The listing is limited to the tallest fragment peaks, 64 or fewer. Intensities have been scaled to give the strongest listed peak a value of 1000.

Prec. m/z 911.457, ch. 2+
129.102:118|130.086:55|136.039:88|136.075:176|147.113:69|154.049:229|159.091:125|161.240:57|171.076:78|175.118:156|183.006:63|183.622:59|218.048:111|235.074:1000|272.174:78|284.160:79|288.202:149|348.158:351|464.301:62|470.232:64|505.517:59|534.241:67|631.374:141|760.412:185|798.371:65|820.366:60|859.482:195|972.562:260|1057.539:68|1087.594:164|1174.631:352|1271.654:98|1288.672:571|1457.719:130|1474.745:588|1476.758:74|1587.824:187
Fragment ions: immonium W at 159.091; b2-CH4SO at 171.076; y1 at 175.118; b2 at 235.074; b3-CH4SO at 284.160; y2 at 288.202; b3 at 348.158; b4 at 534.241; y5 at 631.374; y6 at 760.412; y7 at 859.482; y8 at 972.562; y9 at 1087.594; y10 at 1174.631; y11-NH3 at 1271.654; y11 at 1288.672; y12-NH3 at 1457.719; y12 at 1474.745; y13 at 1587.824
Proposed peptide: SM(+15.99)IWNSDLVETLELR (prob. 99%)
Molecular formula: C79H128N20O27S
Explained intensity: 76%
Source protein: Succinate dehydrogenase [ubiquinone] flavoprotein subunit, mitochondrial (ASPBRDRAFT_71746, A0A1L9UVK9)
Observed mass: 1820.899 Da
Stretches of unproven order: S1-M2, T11-E13

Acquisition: The sample analysed here came from Aspergillus brasiliensis CBS 101740. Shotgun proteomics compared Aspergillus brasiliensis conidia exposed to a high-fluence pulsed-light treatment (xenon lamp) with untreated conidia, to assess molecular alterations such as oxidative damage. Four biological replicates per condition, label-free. Recorded for this sample: strain: CBS 101740; material: conidia; treatment: pulsed light; dose: 1.24 J/cm2. enzyme=trypsin. Note that the instrument was Q Exactive HF.